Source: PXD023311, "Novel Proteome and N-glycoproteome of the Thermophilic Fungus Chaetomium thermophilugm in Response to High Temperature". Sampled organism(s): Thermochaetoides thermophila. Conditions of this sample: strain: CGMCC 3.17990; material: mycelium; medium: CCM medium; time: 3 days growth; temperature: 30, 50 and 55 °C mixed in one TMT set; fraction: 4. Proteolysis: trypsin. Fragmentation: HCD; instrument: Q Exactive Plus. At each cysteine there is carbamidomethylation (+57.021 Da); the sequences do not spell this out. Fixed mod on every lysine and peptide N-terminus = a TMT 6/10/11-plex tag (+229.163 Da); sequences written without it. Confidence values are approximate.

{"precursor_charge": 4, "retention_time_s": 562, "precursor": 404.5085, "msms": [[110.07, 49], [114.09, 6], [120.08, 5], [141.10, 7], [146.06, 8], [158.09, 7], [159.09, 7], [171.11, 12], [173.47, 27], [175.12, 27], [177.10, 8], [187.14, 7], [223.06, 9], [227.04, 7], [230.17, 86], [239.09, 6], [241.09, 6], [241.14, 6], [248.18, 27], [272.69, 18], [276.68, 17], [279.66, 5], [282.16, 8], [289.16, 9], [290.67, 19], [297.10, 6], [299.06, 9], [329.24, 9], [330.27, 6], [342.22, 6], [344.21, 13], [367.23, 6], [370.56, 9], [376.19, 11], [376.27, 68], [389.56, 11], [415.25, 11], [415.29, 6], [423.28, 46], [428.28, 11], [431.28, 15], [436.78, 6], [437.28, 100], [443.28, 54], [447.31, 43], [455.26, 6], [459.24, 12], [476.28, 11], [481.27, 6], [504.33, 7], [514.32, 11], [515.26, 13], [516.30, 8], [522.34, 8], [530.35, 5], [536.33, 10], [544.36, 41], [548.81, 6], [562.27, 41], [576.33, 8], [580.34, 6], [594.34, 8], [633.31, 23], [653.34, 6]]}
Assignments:
376.27  y1+
447.31  y2+
544.36  y3+
272.69  y3++
344.21  b1+
415.25  b2+
516.30  b3+
437.28  b4++
536.33  b6++
428.28  b4-H2O++
530.35  int ATK
230.17  tag ion
Likeliest peptide: NATKPTPAK
Conf.: 0.99
Mods: only the fixed ones
Elemental formula: C64[13C]12H130N15[15N]3O19
Theoretical neutral mass: 1614.0073 Da
Explained intensity: 39%
Protein: Putative RNA annealing protein (CTHT_0005620, G0RY68)
Position in protein: 52-60